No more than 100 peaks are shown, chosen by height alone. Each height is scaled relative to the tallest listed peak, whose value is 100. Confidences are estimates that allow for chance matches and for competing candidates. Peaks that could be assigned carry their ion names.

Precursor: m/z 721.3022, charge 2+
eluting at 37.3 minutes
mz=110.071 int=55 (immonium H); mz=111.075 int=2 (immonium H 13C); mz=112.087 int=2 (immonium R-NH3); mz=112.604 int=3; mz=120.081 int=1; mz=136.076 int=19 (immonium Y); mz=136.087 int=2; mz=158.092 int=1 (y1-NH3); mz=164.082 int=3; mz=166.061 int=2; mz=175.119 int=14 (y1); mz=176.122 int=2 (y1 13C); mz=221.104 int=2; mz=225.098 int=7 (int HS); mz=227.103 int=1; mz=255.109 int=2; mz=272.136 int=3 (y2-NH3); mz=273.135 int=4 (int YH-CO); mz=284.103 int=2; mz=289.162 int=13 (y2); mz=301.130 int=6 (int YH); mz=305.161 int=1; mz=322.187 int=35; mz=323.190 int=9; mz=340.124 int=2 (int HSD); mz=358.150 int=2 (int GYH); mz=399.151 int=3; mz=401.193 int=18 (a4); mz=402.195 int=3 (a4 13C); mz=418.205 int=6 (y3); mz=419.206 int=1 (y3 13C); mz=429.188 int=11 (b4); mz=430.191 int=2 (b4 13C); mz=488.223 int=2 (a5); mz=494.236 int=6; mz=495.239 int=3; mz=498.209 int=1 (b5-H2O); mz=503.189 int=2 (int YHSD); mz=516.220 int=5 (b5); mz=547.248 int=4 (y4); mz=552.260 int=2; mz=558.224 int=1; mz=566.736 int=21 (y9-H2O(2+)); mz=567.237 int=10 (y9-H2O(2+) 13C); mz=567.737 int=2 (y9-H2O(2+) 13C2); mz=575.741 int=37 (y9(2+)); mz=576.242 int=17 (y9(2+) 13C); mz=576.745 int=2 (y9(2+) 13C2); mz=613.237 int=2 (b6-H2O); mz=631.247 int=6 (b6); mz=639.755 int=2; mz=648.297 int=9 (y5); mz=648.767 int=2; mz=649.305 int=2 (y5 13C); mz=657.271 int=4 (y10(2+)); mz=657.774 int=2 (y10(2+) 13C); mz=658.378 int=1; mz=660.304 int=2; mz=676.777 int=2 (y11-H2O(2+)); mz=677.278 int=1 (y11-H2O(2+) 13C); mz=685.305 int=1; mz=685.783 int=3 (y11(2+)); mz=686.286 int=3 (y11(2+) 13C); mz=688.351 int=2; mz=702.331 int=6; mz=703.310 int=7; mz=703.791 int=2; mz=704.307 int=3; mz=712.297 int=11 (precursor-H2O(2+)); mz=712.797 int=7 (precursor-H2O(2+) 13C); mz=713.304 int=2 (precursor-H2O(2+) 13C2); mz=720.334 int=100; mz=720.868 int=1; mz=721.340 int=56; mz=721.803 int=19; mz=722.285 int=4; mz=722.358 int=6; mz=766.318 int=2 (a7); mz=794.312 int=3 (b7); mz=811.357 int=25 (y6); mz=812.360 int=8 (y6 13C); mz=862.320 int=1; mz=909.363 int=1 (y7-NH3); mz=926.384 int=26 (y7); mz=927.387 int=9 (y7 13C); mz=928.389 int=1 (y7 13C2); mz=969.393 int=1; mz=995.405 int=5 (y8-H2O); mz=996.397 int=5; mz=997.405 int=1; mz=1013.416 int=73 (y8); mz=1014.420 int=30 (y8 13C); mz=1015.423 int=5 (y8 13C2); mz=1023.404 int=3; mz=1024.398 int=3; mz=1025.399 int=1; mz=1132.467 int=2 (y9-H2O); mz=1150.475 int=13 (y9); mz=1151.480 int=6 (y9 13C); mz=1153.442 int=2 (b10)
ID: AGYHSDYTEENR
Confidence in the match: 99%
Modified residues: none
Calculated monoisotopic mass: 1440.5906 Da
Precursor mass error: -0.5 ppm
Cleavages seen: 11 of 11
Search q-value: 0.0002
From protein: Preprotein translocase subunit TatB (GQ588_13090, A0A857DMM5)
Species: Dehalobacter restrictus
Precursor neutral mass: 1440.590 Da
Residues the ladder does not order: none

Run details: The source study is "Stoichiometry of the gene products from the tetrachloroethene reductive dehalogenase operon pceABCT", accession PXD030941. The sample originates from Dehalobacter restrictus. Protease used: trypsin. Instrument: Orbitrap Exploris 480 (fragmentation by HCD).